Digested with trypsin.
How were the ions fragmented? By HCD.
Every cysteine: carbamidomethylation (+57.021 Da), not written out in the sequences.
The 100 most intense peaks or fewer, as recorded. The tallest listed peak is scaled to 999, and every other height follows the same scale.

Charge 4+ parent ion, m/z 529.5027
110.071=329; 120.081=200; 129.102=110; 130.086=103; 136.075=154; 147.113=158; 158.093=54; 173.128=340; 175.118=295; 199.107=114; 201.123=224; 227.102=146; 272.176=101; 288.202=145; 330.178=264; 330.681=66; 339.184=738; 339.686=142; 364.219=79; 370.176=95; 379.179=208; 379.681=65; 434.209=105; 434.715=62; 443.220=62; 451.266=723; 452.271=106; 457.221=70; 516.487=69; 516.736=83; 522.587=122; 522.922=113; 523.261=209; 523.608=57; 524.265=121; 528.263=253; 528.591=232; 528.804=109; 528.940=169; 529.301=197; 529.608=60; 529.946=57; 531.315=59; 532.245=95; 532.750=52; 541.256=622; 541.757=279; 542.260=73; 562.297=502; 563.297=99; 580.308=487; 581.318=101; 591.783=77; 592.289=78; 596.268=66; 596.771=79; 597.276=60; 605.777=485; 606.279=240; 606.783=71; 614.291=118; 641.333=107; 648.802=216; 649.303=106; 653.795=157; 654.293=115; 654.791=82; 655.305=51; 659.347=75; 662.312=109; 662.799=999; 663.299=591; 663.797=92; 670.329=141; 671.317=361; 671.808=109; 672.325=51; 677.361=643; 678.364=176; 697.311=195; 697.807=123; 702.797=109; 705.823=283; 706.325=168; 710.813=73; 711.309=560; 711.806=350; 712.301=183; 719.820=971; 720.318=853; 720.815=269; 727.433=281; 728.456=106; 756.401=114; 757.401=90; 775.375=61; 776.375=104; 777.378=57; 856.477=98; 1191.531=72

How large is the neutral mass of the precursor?
The calculation (m/z − 1.00728) × 4 returns 2113.982 Da.

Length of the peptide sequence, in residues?
Peptide length = 16 residues.

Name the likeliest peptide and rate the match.
  ERYFDRVDENNPEYLR | 99%

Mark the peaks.
immonium F	120.081
immonium Y	136.075
y1-NH3	158.093
y1	175.118
internal PE-CO	199.107
internal PE	227.102
y2	288.202
y5-H2O 2+	330.178
y5-H2O 2+ 13C	330.681
y5 2+	339.184
y5 2+ 13C	339.686
b6 2+	434.209
b6 2+ 13C	434.715
y3	451.266
y3 13C	452.271
b8-H2O 2+	532.245
b8-H2O 2+ 13C	532.750
b8 2+	541.256
b8 2+ 13C	541.757
b8 2+ 13C2	542.260
y4-H2O	562.297
y4-H2O 13C	563.297
y4	580.308
b9-H2O 2+	596.771
b9-H2O 2+ 13C	597.276
b9 2+	605.777
b9 2+ 13C	606.279
b9 2+ 13C2	606.783
b10-H2O 2+	653.795
b10-H2O 2+ 13C	654.293
b10-H2O 2+ 13C2	654.791
y5-H2O	659.347
b10 2+	662.799
b10 2+ 13C	663.299
b10 2+ 13C2	663.797
y5	677.361
y5 13C	678.364
b11-H2O 2+	710.813
b5	711.309
b11 2+	719.820
b11 2+ 13C	720.318
b11 2+ 13C2	720.815